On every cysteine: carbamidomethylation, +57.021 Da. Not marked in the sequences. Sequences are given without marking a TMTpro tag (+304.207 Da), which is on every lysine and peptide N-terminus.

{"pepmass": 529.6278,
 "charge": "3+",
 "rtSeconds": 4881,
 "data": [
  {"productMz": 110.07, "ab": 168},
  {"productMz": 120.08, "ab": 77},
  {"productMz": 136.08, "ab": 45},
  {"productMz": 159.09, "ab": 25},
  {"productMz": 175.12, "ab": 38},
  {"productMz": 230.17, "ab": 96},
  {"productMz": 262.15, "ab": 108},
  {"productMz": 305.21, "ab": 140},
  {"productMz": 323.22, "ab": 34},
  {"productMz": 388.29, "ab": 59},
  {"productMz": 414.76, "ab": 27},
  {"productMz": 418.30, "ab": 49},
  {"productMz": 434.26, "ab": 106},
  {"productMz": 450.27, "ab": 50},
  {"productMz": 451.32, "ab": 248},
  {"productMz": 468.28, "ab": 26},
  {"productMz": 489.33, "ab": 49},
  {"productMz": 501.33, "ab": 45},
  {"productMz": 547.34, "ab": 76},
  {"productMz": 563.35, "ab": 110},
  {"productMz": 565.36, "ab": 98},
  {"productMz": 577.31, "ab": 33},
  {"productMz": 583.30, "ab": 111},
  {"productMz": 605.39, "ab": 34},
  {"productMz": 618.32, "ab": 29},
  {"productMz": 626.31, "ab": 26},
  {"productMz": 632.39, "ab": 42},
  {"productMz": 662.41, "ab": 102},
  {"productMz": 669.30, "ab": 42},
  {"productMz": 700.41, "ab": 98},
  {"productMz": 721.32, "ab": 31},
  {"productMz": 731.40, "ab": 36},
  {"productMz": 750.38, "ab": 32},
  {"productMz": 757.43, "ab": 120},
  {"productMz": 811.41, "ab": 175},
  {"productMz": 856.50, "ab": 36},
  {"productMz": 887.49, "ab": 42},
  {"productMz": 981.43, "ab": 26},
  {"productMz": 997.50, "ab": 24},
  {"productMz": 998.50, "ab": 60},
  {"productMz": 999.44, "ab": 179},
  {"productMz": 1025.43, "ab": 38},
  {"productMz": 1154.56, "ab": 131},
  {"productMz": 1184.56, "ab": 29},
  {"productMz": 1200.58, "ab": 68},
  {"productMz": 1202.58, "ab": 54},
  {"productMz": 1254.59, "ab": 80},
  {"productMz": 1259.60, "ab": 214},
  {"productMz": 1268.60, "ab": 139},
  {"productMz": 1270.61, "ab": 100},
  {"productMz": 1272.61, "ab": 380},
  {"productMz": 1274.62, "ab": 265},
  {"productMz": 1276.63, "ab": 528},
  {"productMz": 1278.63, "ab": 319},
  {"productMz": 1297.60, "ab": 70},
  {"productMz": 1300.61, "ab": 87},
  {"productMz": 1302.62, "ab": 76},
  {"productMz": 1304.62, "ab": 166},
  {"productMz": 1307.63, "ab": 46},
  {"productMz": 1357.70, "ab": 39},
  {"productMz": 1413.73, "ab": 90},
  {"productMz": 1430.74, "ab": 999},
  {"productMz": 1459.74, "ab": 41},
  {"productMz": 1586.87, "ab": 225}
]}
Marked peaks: no assignments
Shortlist: unidentified
Observed mass: 1585.862 Da

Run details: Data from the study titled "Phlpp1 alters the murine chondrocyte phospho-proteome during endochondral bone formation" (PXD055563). Biological source: Mus musculus. Recorded for this sample: material: chondrocytes; extract: total protein (unenriched); fraction: 03. Digestion enzyme: trypsin. Acquired on Orbitrap Fusion Lumos.